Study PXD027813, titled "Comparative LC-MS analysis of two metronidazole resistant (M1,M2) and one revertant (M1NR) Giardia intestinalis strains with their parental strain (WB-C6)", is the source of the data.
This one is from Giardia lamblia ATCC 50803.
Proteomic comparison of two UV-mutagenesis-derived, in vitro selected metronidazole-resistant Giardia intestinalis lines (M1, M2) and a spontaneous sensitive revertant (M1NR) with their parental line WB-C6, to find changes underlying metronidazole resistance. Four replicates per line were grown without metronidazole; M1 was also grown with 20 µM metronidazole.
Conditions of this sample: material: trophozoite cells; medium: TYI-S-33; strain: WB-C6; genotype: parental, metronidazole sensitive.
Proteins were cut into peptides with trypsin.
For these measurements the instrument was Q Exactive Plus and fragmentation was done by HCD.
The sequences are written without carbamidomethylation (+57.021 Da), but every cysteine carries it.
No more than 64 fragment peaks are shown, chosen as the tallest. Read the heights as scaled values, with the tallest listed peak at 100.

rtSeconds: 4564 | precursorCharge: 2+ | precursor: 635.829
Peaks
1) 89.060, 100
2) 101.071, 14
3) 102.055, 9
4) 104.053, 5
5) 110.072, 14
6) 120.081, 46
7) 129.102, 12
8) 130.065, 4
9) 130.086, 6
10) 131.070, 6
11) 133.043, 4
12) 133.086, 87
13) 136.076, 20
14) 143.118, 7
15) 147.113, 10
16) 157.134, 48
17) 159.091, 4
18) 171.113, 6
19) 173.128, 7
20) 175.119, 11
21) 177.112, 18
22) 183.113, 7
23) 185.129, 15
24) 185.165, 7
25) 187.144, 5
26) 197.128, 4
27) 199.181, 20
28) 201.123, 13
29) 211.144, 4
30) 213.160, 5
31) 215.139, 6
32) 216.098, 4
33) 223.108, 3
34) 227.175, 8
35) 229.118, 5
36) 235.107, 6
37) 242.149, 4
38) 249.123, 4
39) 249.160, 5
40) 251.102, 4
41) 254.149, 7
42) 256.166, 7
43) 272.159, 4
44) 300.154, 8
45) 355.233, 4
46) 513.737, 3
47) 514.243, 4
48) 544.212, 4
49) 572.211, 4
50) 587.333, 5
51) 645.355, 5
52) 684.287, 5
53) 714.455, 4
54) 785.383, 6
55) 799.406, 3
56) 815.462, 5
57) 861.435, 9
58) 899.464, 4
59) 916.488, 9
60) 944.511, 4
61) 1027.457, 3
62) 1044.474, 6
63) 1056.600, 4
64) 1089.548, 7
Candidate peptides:
  LLQMFYDNVK: 0.90
Modifications: none
Molecular formula: C59H91N13O16S
Monoisotopic mass: 1269.6427 Da
Share of listed intensity explained: 24%
Cleavages seen: 4 of 9
Organism: Giardia intestinalis
Residues the ladder does not order: F5-V9
Peaks accounted for: {"147.113": "y1", "785.383": "y6", "1044.474": "y8", "227.175": "b2", "355.233": "b3", "129.102": "y1-H2O", "130.086": "y1-NH3", "1027.457": "y8-NH3", "513.737": "y8-H2O^2", "199.181": "a2", "101.071": "Imm-Q", "104.053": "Imm-M", "120.081": "Imm-F", "136.076": "Imm-Y", "514.243": "y8-H2O^2 M+1"}